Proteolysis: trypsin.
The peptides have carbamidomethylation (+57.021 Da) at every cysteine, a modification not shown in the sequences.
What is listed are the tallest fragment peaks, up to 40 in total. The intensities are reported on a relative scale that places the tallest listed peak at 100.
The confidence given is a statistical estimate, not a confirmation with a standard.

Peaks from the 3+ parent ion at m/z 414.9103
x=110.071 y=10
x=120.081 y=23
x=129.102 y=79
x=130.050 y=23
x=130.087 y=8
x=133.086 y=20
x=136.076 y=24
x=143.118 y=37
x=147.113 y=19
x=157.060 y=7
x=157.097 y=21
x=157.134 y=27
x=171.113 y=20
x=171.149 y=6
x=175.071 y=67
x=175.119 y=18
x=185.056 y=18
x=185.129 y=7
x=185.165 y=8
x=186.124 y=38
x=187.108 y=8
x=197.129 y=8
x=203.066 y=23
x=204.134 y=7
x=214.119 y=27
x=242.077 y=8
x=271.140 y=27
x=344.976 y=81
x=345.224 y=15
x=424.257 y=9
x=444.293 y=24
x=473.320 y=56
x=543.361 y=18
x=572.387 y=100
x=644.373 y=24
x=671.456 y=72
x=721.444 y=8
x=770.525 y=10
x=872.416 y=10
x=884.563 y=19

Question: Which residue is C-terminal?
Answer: That is lysine (K).

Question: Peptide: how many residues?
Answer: It contains 12 residues.

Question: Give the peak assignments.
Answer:
- y1, 147.113
- y4, 473.320
- y5, 572.387
- y6, 671.456
- y7, 770.525
- y8, 884.563
- b2, 203.066
- y1-H2O, 129.102
- y1-NH3, 130.087
- b2-H2O, 185.056
- b3-H2O, 242.077
- a2, 175.071
- internal-GVN, 271.140

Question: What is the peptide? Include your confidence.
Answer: DSGVNVVVGLRK [99%]

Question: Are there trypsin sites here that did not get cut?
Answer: The sequence shows 1: after R11.